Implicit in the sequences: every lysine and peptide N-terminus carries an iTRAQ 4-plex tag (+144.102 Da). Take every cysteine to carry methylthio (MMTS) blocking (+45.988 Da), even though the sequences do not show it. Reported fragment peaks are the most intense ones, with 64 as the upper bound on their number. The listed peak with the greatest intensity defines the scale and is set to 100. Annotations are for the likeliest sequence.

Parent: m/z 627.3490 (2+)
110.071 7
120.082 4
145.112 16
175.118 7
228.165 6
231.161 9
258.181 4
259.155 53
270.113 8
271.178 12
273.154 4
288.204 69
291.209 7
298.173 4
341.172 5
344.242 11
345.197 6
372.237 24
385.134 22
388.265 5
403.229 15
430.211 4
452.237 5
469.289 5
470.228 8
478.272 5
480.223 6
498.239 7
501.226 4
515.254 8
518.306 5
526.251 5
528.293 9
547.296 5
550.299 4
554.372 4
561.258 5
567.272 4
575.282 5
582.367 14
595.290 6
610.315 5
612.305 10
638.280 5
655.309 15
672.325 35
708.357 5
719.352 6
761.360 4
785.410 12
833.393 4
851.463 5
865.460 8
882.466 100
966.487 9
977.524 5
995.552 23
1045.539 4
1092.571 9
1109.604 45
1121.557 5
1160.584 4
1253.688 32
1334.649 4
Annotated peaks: 882.466 (y8); 288.204 (y2); 259.155 (b1); 672.325 (y6); 1253.688 (precursor); 372.237 (b2); 995.552 (y9); 385.134 (int. PGDD); 655.309 (y6-NH3); 403.229 (y3); 582.367 (b4); 271.178 (y2-NH3); 785.410 (y7); 344.242 (a2); 966.487 (b8); 231.161 (a1); 175.118 (y1); 575.282 (y5); 851.463 (b7); 977.524 (y9-H2O); 469.289 (b3); 501.226 (y4-NH3)
Peptide candidates:
* NLPLPGDDLR (secure, 99%)
Modified residues: only the fixed ones; Formula: C52[13C]3H92N15[15N]O17; Intensity explained: 63%; Cleavages seen: 8 of 9; Residues whose order the peaks leave open: G6-D7

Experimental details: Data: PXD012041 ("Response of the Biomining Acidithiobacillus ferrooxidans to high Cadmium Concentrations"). Sample source (organism): Acidithiobacillus ferrooxidans ATCC 53993. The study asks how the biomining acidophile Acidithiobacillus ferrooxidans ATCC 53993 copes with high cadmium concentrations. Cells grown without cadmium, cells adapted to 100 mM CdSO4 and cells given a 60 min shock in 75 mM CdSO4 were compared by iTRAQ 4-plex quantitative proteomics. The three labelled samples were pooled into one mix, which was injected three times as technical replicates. Conditions of this sample: strain: ATCC 53993; material: cells; itraq mix: control (114), adapted to 100 mM CdSO4 (115), 60 min shock in 75 mM CdSO4 (116). Digestion of the proteins employed trypsin. The data come from TripleTOF 5600.